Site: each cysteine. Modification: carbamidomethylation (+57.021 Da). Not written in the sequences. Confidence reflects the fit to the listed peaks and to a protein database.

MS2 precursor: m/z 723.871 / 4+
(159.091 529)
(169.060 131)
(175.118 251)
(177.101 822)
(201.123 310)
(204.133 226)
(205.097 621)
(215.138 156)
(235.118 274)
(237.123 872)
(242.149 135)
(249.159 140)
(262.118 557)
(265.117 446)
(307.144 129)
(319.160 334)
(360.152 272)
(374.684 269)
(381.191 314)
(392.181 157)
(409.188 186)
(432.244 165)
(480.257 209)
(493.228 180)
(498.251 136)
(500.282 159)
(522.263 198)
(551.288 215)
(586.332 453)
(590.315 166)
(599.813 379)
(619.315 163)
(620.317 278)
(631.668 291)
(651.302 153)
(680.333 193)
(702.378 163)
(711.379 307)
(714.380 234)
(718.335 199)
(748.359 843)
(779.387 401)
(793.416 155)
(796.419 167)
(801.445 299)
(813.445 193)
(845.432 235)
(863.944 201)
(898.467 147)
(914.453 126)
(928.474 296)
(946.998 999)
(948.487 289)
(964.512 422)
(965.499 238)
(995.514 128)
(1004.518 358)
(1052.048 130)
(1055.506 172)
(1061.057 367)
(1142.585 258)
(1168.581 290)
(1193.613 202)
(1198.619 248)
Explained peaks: 177.101 is a(2), 204.133 is y(2), 205.097 is b(2), 262.118 is b(3), 319.160 is y(3), 381.191 is a(4), 392.181 is int YLD, 409.188 is b(4), 432.244 is y(4), 493.228 is int TYLD, 498.251 is int PSVVD, 631.668 is y(17)(3+), 796.419 is y(14)-H2O(2+), 898.467 is y(16)(2+), 946.998 is y(17)(2+), 995.514 is y(18)-H2O(2+), 1004.518 is y(18)(2+), 1052.048 is y(19)-H2O(2+), 1055.506 is y(9), 1061.057 is y(19)(2+), 1142.585 is y(20)(2+), 1168.581 is y(10)
Match: GFGFVTYLDPSVVDKVIEEDHIIN(+0.98)GK
Chance of being right: 98%
PTMs: deamidation on N24 | Bond coverage: 13 of 25 | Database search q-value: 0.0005 | From protein: Heterogeneous nuclear ribonucleoprotein 1 (LOC104222707, A0A1U7VWW5) | Order taken from the database: G1-F2, V5-T6, S11-V16, E18-I22, G25-K26

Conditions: Taxonomy: Nicotiana benthamiana. Recorded for this sample: material: leaf; treatment: vehicle (DMSO). Digestion of the proteins employed trypsin. Spectra were acquired by HCD fragmentation; the instrument was Q Exactive.